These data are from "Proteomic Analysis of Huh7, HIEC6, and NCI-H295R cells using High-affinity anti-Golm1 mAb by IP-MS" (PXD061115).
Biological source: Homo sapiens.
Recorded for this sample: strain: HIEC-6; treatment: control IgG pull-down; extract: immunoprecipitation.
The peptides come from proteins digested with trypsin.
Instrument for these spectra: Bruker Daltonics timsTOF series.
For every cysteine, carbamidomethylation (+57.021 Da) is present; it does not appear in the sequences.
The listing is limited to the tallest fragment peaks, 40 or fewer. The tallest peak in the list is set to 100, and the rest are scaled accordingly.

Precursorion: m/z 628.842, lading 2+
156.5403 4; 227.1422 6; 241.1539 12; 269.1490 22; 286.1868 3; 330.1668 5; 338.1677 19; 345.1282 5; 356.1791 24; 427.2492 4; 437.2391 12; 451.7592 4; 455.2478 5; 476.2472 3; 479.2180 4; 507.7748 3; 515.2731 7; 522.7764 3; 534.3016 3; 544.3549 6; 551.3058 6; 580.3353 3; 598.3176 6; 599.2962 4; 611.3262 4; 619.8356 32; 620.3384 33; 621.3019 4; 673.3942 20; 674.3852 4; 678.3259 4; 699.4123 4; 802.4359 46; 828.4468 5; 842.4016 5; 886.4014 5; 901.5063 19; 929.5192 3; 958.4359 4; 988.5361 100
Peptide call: [+26.0157]-ELSVEEQIKR
Reliability: highly likely
PTMs: an acetaldehyde adduct on the N-terminus
Calculated mass: 1255.6772 Da
Backbone bonds with an ion: 5 of 9
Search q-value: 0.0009
Order not fixed by the main ion series: E1-L2, Q7-R10
Peak identities:
| m/z | ion |
|---|---|
| 241.1539 | a2 |
| 269.1490 | b2 |
| 286.1868 | y2-NH3 |
| 338.1677 | b3-H2O |
| 356.1791 | b3 |
| 427.2492 | a4 |
| 437.2391 | b4-H2O |
| 455.2478 | b4 |
| 544.3549 | y4 |
| 619.8356 | precursor-H2O 2+ |
| 620.3384 | precursor-H2O 2+ M+1 |
| 673.3942 | y5 |
| 802.4359 | y6 |
| 901.5063 | y7 |
| 988.5361 | y8 |